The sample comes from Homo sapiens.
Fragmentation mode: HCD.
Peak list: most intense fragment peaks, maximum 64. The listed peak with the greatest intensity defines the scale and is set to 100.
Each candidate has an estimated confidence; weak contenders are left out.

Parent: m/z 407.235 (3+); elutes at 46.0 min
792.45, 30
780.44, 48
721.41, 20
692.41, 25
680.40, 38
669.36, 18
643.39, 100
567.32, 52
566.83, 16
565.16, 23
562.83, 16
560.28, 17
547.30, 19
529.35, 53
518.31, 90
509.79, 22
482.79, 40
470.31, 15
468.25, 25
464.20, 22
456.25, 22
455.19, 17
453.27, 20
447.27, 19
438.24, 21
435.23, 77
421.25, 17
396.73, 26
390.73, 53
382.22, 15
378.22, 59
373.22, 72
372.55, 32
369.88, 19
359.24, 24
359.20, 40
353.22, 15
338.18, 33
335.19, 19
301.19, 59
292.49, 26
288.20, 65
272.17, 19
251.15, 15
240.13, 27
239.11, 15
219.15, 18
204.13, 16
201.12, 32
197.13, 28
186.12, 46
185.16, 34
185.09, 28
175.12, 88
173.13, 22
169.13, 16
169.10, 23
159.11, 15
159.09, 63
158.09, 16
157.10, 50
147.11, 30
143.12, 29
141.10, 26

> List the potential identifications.
SPAALHNGLLAR
Confidence: 99%
Also possible: none in contention

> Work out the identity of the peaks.
157.10 a2; 158.09 y1-NH3; 175.12 y1; 185.09 b2; 240.13 internal PAA; 353.22 internal PAAL; 359.24 y3; 378.22 y11³⁺; 382.22 y7-NH3²⁺; 390.73 y7²⁺; 447.27 y8²⁺; 482.79 y9²⁺; 509.79 y10-NH3²⁺; 518.31 y10²⁺; 529.35 y5; 566.83 y11²⁺; 643.39 y6; 780.44 y7